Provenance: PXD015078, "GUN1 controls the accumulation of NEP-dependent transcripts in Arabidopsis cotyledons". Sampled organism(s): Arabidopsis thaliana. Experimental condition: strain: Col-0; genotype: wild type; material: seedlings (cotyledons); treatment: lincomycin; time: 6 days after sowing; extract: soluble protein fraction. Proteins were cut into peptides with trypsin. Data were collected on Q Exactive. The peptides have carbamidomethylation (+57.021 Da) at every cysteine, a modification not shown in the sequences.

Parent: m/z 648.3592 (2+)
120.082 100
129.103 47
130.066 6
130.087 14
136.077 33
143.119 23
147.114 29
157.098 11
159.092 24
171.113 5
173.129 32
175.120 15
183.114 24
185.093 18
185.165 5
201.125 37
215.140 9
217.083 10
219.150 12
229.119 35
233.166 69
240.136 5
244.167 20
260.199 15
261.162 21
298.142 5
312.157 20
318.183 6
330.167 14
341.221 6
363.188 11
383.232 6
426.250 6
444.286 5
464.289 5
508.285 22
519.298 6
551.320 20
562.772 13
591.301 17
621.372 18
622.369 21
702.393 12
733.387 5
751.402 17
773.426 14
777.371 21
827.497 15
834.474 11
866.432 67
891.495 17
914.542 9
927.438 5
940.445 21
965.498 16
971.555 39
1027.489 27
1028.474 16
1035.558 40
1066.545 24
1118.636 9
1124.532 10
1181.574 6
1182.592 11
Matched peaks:
- 147.114: y1 +K
- 260.199: y2 +L
- 508.285: y4 +TM[+15.9949]
- 621.372: y5 +I
- 834.474: y8 +GGV
- 891.495: y9 +G
- 1035.558: y11 +GS
- 261.162: b2 +IF
- 318.183: b3 +G
- 129.103: y1-H2O
- 130.087: y1-NH3
- 444.286: y4-CH4SO
- 914.542: y10-CH4SO
- 971.555: y11-CH4SO
- 1118.636: y12-CH4SO
- 233.166: a2
- 120.082: F immonium
Best match: IFGSGGGVITM[+15.9949]LK, probability 0.99
Modified residues: oxidation on M11 | Molecular formula: C58H98N14O17S | Explained intensity: 38% | Neutral mass: 1294.704 Da | Order taken from the database: I1-F2, G6-V8, T10-M11